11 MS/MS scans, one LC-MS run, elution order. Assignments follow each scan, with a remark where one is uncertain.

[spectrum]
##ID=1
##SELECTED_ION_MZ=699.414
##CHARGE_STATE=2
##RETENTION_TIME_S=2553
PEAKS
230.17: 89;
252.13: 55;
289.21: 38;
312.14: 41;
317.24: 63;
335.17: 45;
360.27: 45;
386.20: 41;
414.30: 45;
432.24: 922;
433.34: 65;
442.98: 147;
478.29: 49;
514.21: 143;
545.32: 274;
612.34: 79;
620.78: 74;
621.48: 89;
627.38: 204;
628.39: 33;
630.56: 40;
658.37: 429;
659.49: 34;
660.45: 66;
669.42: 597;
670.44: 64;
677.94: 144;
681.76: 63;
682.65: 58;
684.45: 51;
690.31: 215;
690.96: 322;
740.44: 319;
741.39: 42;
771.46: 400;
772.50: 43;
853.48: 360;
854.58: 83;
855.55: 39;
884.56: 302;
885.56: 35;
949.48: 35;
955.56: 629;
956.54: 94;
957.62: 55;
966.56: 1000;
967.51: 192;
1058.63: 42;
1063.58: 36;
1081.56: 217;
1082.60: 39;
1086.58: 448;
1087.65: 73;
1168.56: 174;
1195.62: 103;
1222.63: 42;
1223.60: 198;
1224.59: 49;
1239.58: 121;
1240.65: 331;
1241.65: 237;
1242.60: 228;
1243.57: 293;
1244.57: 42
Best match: (tmt)-SDIIILAMHR, 0.99
From protein: Metalloreductase STEAP4 (Steap4, Q923B6)
Explained peaks: 312.14 is y2, 514.21 is y4, 627.38 is y5, 740.44 is y6, 853.48 is y7, 966.56 is y8, 1081.56 is y9, 317.24 is b1, 432.24 is b2, 545.32 is b3, 658.37 is b4, 771.46 is b5, 884.56 is b6, 955.56 is b7, 1086.58 is b8, 1223.60 is b9, 949.48 is y8-NH3, 1063.58 is y9-H2O, 414.30 is b2-H2O, 289.21 is a1, 1058.63 is a8, 690.31 is precursor-H2O++, 433.34 is b2 isotope, 628.39 is y5 isotope, 659.49 is b4 isotope, 741.39 is y6 isotope, 772.50 is b5 isotope, 854.58 is y7 isotope, 885.56 is b6 isotope, 956.54 is b7 isotope, 967.51 is y8 isotope, 1082.60 is y9 isotope, 1087.65 is b8 isotope, 1224.59 is b9 isotope

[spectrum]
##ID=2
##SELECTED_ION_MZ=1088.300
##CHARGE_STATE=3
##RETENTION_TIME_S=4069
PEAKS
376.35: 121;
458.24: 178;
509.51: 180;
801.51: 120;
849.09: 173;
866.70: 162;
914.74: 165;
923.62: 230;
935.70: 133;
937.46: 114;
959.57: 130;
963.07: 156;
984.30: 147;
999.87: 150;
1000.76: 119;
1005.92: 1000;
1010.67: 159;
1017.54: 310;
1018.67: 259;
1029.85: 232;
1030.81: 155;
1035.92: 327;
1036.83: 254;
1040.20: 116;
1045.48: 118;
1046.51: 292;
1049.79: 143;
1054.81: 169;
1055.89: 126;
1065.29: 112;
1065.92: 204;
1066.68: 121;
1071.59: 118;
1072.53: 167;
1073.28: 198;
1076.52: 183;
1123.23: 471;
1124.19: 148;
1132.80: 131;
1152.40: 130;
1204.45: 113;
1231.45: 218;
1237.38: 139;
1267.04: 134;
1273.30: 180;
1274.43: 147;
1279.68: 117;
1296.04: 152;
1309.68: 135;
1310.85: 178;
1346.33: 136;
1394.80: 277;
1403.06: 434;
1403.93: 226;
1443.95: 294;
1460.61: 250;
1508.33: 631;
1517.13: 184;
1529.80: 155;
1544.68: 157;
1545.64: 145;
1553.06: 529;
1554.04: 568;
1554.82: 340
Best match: no confident match

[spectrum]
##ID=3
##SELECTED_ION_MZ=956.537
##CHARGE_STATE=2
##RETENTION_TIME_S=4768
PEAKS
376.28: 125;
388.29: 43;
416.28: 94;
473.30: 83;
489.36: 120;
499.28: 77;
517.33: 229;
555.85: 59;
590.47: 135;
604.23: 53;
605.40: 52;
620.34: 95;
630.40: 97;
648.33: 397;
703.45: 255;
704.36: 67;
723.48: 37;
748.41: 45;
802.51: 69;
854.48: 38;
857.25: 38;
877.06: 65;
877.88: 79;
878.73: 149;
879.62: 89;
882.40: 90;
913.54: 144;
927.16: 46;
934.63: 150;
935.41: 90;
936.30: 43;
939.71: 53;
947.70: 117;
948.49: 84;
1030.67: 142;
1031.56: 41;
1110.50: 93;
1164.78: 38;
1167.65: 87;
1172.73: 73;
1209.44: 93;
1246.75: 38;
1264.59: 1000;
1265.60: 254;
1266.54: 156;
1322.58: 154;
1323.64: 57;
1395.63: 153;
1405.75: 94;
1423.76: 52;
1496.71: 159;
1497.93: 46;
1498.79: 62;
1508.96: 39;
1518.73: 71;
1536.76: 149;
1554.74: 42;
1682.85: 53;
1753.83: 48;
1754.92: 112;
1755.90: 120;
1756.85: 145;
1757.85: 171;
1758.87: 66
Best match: (tmt)-WTMPHC(nem)VLTLK(tmt), 0.99
From protein: Lysophospholipid acyltransferase 5 (Lpcat3, Q91V01)
Explained peaks: 376.28 is y1, 489.36 is y2, 590.47 is y3, 703.45 is y4, 802.51 is y5, 1030.67 is y6, 1167.65 is y7, 1264.59 is y8, 1496.71 is y10, 416.28 is b1, 517.33 is b2, 648.33 is b3, 882.40 is b5, 1110.50 is b6, 555.85 is b6++, 1209.44 is b7, 1322.58 is b8, 1423.76 is b9, 1536.76 is b10, 1246.75 is y8-H2O, 499.28 is b2-H2O, 630.40 is b3-H2O, 1405.75 is b9-H2O, 1518.73 is b10-H2O, 388.29 is a1, 620.34 is a3, 854.48 is a5, 1395.63 is y9 or a9, 947.70 is precursor-H2O++, 704.36 is y4 isotope, 1031.56 is y6 isotope, 1265.60 is y8 isotope, 1323.64 is b8 isotope

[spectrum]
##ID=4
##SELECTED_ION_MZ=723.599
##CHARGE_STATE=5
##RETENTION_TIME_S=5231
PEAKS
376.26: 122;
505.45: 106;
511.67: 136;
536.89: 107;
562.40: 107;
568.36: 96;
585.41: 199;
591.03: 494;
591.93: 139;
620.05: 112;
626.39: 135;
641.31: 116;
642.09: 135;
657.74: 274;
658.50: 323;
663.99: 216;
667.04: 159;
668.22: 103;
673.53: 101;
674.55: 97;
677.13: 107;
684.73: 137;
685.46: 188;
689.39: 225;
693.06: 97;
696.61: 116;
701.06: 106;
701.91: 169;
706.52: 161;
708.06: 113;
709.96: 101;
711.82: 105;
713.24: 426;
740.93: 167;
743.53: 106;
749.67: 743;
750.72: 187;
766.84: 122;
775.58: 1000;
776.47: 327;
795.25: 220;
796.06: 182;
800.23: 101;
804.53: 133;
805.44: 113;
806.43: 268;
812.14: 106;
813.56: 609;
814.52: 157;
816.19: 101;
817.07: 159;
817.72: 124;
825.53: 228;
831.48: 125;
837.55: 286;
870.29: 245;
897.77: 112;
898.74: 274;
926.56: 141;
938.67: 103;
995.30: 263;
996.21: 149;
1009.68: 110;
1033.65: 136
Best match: (tmt)-IC(nem)DFSNASK(tmt)PQTIQESTGGIVEVLHK(tmt), 0.90
From protein: Peroxisomal multifunctional enzyme type 2 (Hsd17b4, P51660)
Explained peaks: 376.26 is y1, 626.39 is y3, 591.03 is y9++, 749.67 is y12++, 813.56 is y13++, 870.29 is y14++, 775.58 is b9++, 938.67 is b12++, 995.30 is b13++, 658.50 is a3, 837.55 is y5-NH3 or y19+++

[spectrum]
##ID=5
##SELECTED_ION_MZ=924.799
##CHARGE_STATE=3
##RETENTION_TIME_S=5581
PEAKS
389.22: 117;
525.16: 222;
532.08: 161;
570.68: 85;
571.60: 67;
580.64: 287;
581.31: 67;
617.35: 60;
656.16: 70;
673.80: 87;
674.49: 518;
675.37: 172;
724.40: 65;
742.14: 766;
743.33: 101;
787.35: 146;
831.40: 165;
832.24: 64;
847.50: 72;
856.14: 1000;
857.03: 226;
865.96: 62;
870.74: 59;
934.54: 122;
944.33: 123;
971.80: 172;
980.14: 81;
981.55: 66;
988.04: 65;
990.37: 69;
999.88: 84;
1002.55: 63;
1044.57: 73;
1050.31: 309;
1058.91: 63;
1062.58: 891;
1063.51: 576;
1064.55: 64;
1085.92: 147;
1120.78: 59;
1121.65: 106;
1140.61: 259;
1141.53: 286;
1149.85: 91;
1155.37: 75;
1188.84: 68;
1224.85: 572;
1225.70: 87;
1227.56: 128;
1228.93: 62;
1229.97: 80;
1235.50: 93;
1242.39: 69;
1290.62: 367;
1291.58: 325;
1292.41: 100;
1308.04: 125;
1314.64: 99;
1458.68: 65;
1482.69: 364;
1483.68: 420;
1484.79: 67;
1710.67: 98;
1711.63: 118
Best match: (tmt)-VMTIPYQPMPASSPVIC(nem)AGGQDR, 0.90
From protein: Poly(rC)-binding protein 1 (Pcbp1, P60335)
Explained peaks: 831.40 is y7, 944.33 is y8, 1140.61 is y10, 570.68 is y10++, 1227.56 is y11, 1314.64 is y12, 1482.69 is y14, 742.14 is y14++, 1710.67 is y16, 856.14 is y16++, 1050.31 is y19++, 674.49 is b4, 934.54 is b6, 1062.58 is b7, 1290.62 is b9, 1458.68 is b11, 971.80 is b16++, 1085.92 is b17++, 1149.85 is b19++, 1242.39 is b21++, 1044.57 is b7-H2O, 1141.53 is b8-H2O, 532.08 is y5 or b7++, 675.37 is b4 isotope, 832.24 is y7 isotope, 1063.51 is b7 isotope, 1291.58 is b9 isotope, 1483.68 is y14 isotope

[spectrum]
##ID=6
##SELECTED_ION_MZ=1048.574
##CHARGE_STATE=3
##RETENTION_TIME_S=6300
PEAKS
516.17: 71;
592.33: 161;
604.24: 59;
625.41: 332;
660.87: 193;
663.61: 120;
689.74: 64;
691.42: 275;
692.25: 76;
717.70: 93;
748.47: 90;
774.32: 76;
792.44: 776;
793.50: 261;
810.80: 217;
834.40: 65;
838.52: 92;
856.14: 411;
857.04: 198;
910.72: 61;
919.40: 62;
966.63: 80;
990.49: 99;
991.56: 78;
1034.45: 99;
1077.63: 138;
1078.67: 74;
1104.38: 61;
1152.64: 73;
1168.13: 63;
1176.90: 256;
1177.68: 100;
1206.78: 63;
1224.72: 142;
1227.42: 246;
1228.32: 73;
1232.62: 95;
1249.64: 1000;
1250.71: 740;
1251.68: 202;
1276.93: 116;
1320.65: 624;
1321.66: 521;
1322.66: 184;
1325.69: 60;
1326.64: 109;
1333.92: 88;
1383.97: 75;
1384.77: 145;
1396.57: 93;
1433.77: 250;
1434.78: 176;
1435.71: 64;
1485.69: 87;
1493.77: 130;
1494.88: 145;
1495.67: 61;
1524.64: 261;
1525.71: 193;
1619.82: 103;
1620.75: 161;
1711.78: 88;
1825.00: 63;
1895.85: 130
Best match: unknown

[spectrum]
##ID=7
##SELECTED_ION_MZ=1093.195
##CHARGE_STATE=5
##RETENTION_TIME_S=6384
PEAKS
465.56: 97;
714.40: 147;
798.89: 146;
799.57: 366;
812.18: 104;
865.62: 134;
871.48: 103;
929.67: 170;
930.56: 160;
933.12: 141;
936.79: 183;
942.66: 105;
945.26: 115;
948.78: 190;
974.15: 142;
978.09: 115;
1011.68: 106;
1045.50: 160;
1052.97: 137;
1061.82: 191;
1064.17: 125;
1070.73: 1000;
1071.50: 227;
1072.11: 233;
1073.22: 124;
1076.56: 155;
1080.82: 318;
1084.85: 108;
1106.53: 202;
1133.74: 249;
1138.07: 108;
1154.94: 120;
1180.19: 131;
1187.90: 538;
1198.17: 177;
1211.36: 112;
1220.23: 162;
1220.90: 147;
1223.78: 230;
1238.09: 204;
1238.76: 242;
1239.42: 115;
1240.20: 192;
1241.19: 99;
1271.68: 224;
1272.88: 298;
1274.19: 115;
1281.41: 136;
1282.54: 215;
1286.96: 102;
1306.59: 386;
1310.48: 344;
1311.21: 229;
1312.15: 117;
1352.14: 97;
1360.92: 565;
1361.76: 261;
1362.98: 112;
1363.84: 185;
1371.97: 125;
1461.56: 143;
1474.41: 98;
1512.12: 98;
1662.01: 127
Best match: (tmt)-M(ox)FILDK(tmt)VEGDTC(nem)SLNEFSITGSTYAPIGEVQK(tmt)DDK(tmt)PVK(tmt), 0.90
From protein: Sarcoplasmic/endoplasmic reticulum calcium ATPase 2 (Atp2a2, O55143)
Explained peaks: 929.67 is y4, 465.56 is y4++, 1070.73 is y13++, 1187.90 is y15++, 1310.48 is y18++, 1360.92 is y19++, 865.62 is b5, 812.18 is b10++, 1076.56 is b14++, 1133.74 is b15++, 1198.17 is b16++, 1271.68 is b17++, 1371.97 is b19++, 1662.01 is b25++

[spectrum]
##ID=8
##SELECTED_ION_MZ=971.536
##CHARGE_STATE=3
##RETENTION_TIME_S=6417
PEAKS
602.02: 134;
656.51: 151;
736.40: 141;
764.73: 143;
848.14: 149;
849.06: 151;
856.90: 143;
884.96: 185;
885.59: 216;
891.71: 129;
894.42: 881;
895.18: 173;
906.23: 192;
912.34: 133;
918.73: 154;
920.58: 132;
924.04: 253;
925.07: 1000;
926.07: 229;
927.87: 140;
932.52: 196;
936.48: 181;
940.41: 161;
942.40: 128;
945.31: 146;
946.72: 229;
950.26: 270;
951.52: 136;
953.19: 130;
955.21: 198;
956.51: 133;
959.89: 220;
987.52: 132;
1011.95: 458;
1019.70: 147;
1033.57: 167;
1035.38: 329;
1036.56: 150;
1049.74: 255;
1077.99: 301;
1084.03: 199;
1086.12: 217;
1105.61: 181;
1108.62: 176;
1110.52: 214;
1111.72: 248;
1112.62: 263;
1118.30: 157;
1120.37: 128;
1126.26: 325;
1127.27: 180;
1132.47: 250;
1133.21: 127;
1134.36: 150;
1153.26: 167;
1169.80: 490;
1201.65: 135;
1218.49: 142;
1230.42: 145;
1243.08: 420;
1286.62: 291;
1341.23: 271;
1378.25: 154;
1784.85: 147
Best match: (tmt)-VADPLRTFSVLEPGGAGGC(nem)AQK(tmt)R, 0.30
Explained peaks: 1201.65 is y9, 849.06 is y14++, 884.96 is b15++, 920.58 is b16++, 1111.72 is b8-H2O, 1112.62 is b8-NH3, 1118.30 is b20-H2O++

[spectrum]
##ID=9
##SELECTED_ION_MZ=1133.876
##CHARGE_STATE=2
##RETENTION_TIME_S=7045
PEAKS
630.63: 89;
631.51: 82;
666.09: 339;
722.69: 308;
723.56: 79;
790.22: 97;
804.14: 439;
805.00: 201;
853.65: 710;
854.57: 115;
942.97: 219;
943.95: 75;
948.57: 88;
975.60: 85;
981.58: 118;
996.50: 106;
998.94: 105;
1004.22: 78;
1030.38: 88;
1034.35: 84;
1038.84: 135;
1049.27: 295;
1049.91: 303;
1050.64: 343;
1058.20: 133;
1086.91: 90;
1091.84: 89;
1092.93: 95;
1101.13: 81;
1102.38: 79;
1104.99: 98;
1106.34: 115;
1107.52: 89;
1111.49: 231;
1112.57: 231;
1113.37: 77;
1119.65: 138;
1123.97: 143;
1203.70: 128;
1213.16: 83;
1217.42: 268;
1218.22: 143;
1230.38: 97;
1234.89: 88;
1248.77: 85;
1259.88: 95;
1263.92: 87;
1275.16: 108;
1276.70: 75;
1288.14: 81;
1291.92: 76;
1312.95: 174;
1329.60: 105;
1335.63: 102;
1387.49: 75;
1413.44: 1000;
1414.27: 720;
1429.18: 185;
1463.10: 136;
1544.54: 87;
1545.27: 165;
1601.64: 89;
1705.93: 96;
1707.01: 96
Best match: unknown

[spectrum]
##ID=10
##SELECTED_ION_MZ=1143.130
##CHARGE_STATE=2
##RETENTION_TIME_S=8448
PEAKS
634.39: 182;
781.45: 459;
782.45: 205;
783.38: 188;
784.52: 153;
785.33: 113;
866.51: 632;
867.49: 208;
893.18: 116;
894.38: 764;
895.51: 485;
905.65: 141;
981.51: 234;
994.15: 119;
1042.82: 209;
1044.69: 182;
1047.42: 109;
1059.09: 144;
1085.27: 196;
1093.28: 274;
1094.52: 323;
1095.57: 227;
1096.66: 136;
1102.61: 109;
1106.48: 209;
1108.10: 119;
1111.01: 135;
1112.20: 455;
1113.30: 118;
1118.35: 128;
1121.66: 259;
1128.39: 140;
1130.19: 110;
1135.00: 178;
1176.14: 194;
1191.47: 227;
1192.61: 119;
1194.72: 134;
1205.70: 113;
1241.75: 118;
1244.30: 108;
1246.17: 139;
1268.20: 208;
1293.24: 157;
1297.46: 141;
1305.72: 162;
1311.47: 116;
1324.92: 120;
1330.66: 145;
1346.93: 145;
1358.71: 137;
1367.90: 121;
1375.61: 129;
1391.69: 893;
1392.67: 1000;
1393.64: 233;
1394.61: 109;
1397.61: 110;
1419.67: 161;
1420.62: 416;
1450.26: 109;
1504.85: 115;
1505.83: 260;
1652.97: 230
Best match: (tmt)-MSWFLPTVLDTGQGFK(tmt), 0.90
From protein: Transmembrane protein 168 (Tmem168, Q91VX9)
Explained peaks: 866.51 is y6, 981.51 is y7, 1094.52 is y8, 1391.69 is y11, 1504.85 is y12, 634.39 is b3, 781.45 is b4, 894.38 is b5, 1191.47 is b8, 1419.67 is b10, 782.45 is b4 isotope, 867.49 is y6 isotope, 895.51 is b5 isotope, 1095.57 is y8 isotope, 1192.61 is b8 isotope

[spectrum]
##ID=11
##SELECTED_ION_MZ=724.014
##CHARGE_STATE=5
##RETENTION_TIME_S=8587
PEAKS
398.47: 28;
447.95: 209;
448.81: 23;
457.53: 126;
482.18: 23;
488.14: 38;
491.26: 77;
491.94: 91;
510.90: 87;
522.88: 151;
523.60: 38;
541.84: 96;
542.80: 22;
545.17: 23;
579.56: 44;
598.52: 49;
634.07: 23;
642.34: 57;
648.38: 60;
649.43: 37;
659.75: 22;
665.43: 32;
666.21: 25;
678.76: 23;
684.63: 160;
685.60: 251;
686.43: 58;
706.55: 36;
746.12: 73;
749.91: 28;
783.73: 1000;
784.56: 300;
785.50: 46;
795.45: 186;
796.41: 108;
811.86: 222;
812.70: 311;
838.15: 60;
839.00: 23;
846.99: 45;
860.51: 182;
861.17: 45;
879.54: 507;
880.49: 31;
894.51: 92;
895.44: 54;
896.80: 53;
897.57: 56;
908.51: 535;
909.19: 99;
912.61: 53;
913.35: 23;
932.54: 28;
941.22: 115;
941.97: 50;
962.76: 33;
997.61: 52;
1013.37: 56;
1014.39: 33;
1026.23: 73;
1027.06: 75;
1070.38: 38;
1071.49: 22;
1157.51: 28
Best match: (tmt)-VVGYFVSGC(nem)DPTIMGIGPVPAINGALK(tmt)K(tmt), 0.99
From protein: 3-ketoacyl-CoA thiolase, mitochondrial (Acaa2, Q8BWT1)
Explained peaks: 685.60 is y9++, 783.73 is y11++, 962.76 is y15++, 860.51 is y20+++, 879.54 is y21+++, 908.51 is y22+++, 648.38 is b4, 795.45 is b5, 894.51 is b6, 447.95 is b6++, 941.22 is b15++ or y23+++, 796.41 is b5 isotope, 895.44 is b6 isotope

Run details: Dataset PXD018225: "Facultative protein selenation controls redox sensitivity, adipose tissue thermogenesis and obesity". The sample originates from Mus musculus. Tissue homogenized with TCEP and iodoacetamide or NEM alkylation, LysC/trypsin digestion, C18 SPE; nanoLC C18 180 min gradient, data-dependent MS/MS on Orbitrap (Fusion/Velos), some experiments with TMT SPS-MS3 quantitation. Proteins were subjected to digestion with trypsin. The measurements used LTQ Orbitrap Velos as the mass spectrometer and CID for fragmentation. Low-resolution MS/MS; allow 0.5 m/z on fragment masses.